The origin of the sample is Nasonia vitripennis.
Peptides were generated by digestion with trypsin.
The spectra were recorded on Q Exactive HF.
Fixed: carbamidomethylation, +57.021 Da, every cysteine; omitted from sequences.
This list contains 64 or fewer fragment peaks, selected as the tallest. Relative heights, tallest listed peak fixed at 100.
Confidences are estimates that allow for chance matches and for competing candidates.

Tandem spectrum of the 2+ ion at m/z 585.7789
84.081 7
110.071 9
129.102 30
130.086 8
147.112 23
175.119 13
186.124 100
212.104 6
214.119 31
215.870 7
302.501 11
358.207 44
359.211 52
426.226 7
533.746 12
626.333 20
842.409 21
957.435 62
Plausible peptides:
1. NVDSESINHR, 99%
Modifications: none
Calculated monoisotopic mass: 1169.5425 Da
Precursor mass error: +0.6 ppm
Backbone bonds with an ion: 5 of 9
Protein: Protein kintoun (A0A7M7G7D8)
Position in protein: 478-487
Neutral mass: 1169.543 Da
Stretches of unproven order: N1-V2, S4-E5, S6-I7, N8-H9
Matched peaks: 110.071 = imm H; 175.119 = y1+; 186.124 = a2+; 214.119 = b2+; 426.226 = y3+; 626.333 = y5+; 842.409 = y7+; 957.435 = y8+